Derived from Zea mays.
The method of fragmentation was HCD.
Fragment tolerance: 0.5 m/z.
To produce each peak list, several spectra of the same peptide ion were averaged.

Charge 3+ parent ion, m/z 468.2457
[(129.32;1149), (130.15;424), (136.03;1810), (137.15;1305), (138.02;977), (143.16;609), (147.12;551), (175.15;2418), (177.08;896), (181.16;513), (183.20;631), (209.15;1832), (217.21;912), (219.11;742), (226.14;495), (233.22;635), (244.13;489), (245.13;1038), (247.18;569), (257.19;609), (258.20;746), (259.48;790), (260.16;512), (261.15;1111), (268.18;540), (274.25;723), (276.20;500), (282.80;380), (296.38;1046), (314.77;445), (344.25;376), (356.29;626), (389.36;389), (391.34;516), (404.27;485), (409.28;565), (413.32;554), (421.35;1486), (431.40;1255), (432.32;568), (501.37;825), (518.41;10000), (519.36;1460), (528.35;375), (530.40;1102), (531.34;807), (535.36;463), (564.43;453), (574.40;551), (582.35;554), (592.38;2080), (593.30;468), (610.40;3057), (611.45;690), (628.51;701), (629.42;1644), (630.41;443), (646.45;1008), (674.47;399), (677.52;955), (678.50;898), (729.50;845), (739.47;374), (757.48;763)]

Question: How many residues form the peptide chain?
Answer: 13 residues long.

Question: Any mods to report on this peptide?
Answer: No reportable modification.

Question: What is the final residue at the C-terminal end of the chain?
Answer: Arginine [R].

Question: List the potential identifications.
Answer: {"HASIGSGFQPFVR": "firm, 99%"}

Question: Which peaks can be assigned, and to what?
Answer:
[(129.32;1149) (unassigned), (130.15;424) (unassigned), (136.03;1810) (unassigned), (137.15;1305) (unassigned), (138.02;977) (unassigned), (143.16;609) (unassigned), (147.12;551) (unassigned), (175.15;2418) (y(1)), (177.08;896) (unassigned), (181.16;513) (a(2)), (183.20;631) (unassigned), (209.15;1832) (b(2)), (217.21;912) (unassigned), (219.11;742) (unassigned), (226.14;495) (unassigned), (233.22;635) (unassigned), (244.13;489) (unassigned), (245.13;1038) (unassigned), (247.18;569) (unassigned), (257.19;609) (unassigned), (258.20;746) (unassigned), (259.48;790) (unassigned), (260.16;512) (unassigned), (261.15;1111) (unassigned), (268.18;540) (unassigned), (274.25;723) (y(2)), (276.20;500) (unassigned), (282.80;380) (unassigned), (296.38;1046) (unassigned), (314.77;445) (unassigned), (344.25;376) (unassigned), (356.29;626) (unassigned), (389.36;389) (unassigned), (391.34;516) (b(4)-H2O), (404.27;485) (y(3)-NH3), (409.28;565) (b(4)), (413.32;554) (unassigned), (421.35;1486) (y(3)), (431.40;1255) (unassigned), (432.32;568) (unassigned), (501.37;825) (y(4)-NH3), (518.41;10000) (y(4)), (519.36;1460) (y(4) iso1), (528.35;375) (unassigned), (530.40;1102) (unassigned), (531.34;807) (unassigned), (535.36;463) (b(6)-H2O), (564.43;453) (unassigned), (574.40;551) (unassigned), (582.35;554) (unassigned), (592.38;2080) (b(7)-H2O), (593.30;468) (b(7)-H2O iso1), (610.40;3057) (b(7)), (611.45;690) (b(7) iso1), (628.51;701) (unassigned), (629.42;1644) (y(5)-NH3), (630.41;443) (y(5)-NH3 iso1), (646.45;1008) (y(5)), (674.47;399) (unassigned), (677.52;955) (unassigned), (678.50;898) (unassigned), (729.50;845) (unassigned), (739.47;374) (b(8)-H2O), (757.48;763) (b(8))]